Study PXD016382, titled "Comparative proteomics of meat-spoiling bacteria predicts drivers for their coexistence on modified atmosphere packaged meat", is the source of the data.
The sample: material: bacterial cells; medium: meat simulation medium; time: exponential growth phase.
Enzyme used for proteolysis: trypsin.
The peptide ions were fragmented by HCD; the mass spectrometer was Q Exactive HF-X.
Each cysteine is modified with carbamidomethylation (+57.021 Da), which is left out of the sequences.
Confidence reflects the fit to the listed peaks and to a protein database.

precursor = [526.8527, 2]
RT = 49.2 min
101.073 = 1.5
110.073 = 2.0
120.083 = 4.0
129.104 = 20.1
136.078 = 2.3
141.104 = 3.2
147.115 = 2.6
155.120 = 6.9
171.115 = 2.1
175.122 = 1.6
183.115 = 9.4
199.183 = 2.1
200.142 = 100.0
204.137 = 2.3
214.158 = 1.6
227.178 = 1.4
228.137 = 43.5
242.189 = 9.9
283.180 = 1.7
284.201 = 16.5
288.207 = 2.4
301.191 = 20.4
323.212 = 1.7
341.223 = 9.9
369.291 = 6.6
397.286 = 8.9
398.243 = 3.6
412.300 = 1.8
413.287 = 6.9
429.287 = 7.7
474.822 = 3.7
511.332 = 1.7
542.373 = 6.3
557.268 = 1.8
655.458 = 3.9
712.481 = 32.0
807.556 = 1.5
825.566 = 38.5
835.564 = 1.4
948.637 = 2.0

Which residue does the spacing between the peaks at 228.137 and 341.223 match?
The residue matching the gap of 113.086 is leucine or isoleucine (L/I), residue mass 113.084.

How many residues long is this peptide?
It contains 10 residues.

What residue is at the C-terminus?
Lysine, symbol K.

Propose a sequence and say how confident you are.
#1 NILGLLKPGK (99%)

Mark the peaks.
129.104 -> y1-H2O, 147.115 -> y1, 171.115 -> int(LG), 199.183 -> int(IL-CO), 200.142 -> a2, 204.137 -> y2, 227.178 -> int(IL), 228.137 -> b2, 242.189 -> int(LK), 283.180 -> y3-H2O, 284.201 -> int(ILG), 301.191 -> y3, 323.212 -> b3-H2O, 341.223 -> b3, 397.286 -> int(ILGL), 398.243 -> b4, 412.300 -> int(GLLK), 413.287 -> y8²⁺, 429.287 -> y4, 511.332 -> b5, 542.373 -> y5, 655.458 -> y6, 712.481 -> y7, 825.566 -> y8

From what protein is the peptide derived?
Zinc ABC transporter ATP-binding protein (CKN69_09120, A0A2R8A3G3, Carnobacterium divergens), residues 48 to 57 (other genes whose proteins hold it: 1).

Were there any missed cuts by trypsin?
No missed cleavages.

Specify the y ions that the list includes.
y1, y2, y3, y4, y5, y6, y7 and y8.